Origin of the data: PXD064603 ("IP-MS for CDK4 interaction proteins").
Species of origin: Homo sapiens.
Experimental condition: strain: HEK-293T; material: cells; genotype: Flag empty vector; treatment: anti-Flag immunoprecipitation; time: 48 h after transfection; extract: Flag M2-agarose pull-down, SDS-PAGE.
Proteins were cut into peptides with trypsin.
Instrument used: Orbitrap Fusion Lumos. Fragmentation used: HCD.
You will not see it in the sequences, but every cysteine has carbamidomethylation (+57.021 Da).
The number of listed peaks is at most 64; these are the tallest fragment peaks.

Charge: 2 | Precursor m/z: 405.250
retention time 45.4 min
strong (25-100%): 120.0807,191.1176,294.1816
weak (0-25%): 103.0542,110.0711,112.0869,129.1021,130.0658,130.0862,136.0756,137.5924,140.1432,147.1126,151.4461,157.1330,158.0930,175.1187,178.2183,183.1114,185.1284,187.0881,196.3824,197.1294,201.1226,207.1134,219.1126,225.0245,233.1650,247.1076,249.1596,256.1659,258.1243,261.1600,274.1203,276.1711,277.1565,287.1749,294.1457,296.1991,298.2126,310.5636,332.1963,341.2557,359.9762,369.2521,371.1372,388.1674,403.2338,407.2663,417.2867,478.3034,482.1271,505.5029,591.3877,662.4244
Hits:
1. FALALFK (99%)
Elemental formula: C42H64N8O8
Calculated monoisotopic mass: 808.4847 Da
Share of listed intensity explained: 79%
Cleavages seen: 6 of 6
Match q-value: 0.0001
Taxon: Homo sapiens
Precursor neutral mass: 808.485 Da
Assignments: 120.0807 F immonium, 191.1176 a2+, 294.1816 y2+, 591.3877 y5+, 662.4244 y6+, 478.3034 y4+, 219.1126 b2+, 147.1126 y1+, 298.2126 int. LAL, 129.1021 y1-H2O+, 185.1284 int. AL, 256.1659 int. ALA, 407.2663 y3+, 130.0862 y1-NH3+, 157.1330 int. AL-CO, 332.1963 b3+, 233.1650 int. LF-CO, 403.2338 b4+, 276.1711 y2-H2O+, 369.2521 int. ALAL, 277.1565 y2-NH3+, 261.1600 int. LF, 296.1991 y5++